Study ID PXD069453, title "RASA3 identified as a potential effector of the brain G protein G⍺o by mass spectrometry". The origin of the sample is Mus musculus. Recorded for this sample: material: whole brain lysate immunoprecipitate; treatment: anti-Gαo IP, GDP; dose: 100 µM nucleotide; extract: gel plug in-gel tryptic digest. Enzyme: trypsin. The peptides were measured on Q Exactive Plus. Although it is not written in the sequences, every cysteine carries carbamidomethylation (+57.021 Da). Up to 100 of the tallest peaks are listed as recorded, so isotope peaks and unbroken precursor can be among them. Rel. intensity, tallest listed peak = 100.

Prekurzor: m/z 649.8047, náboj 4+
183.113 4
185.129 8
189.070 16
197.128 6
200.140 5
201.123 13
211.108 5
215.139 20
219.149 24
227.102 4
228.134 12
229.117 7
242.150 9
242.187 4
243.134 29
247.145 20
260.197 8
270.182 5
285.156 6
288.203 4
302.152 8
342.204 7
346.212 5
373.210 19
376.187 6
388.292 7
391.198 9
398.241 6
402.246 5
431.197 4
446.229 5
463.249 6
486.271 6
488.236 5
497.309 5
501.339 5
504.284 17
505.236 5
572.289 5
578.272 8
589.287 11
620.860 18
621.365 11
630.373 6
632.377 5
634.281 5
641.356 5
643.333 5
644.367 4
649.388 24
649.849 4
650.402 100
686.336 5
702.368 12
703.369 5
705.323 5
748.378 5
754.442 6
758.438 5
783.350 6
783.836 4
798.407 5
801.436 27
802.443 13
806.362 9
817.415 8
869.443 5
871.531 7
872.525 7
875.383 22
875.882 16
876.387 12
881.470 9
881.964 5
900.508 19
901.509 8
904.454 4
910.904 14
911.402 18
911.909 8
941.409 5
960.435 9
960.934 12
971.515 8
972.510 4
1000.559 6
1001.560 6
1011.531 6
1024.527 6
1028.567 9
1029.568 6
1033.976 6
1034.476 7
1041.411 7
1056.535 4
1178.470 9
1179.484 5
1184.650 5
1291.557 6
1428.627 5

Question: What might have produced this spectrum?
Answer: GMLEVFVAPSHHLHCSTDDQSTK [near certain]

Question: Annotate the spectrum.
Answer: 463.249 (y4), 578.272 (y5), 1041.411 (y9), 1178.470 (y10), 1291.557 (y11), 1428.627 (y12), 783.350 (y13²⁺), 875.383 (y15²⁺), 910.904 (y16²⁺), 960.435 (y17²⁺), 1033.976 (y18²⁺), 189.070 (b2), 302.152 (b3), 431.197 (b4), 446.229 (y4-NH3), 875.882 (y15²⁺ 13C), 876.387 (y15²⁺ 13C2), 911.402 (y16²⁺ 13C), 911.909 (y16²⁺ 13C2), 960.934 (y17²⁺ 13C), 1034.476 (y18²⁺ 13C)

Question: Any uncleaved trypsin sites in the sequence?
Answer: No site was missed.